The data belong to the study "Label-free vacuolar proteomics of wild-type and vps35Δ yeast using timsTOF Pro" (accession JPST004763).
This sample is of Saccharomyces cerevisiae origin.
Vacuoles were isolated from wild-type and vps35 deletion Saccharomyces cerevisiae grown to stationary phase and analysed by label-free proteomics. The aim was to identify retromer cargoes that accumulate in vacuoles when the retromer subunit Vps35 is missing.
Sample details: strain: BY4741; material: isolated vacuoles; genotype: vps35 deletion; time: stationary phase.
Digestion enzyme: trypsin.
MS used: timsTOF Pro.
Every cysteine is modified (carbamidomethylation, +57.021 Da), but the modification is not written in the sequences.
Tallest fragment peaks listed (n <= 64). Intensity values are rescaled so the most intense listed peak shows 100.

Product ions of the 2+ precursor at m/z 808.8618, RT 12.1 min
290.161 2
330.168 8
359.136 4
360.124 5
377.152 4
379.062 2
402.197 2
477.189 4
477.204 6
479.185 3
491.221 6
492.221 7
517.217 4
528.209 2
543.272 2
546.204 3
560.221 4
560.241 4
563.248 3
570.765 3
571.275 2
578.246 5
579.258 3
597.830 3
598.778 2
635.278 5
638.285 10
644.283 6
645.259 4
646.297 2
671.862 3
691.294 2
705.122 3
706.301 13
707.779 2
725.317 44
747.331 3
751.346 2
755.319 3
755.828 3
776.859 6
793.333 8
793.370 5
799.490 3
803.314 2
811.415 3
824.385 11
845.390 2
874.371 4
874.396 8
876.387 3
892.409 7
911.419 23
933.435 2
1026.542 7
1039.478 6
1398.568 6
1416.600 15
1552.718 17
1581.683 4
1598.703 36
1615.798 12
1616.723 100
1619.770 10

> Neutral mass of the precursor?
In daltons, 1615.709, from (m/z − 1.00728) × 2.

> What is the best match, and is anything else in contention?
SLEM[+15.9949]TQSVSFSDNR
Estimated probability: 0.99

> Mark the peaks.
y4 (491.221) | y5 (638.285) | y6 (725.317) | y7 (824.385) | y8 (911.419) | y9 (1039.478) | y10^2 (570.765) | y11^2 (644.283) | y12 (1416.600) | b3 (330.168) | b4 (477.204) | b5 (578.246) | b6 (706.301) | b7 (793.333) | b8 (892.409) | y11-18^2 (635.278) | b5-18 (560.241) | b8-18 (874.396) | p-64^2 (776.859) | p (1616.723) | int(QSVS) (402.197)

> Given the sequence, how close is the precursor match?
Compared with the calculated m/z (808.8647), the error amounts to -3.6 ppm.

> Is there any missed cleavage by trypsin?
None were missed.

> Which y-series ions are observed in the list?
y4, y5, y6, y7, y8, y9, y10, y11 and y12.

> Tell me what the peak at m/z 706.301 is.
Peak at m/z 706.301, assigned b6: the first 6 residues (SLEMTQ), charge 1+.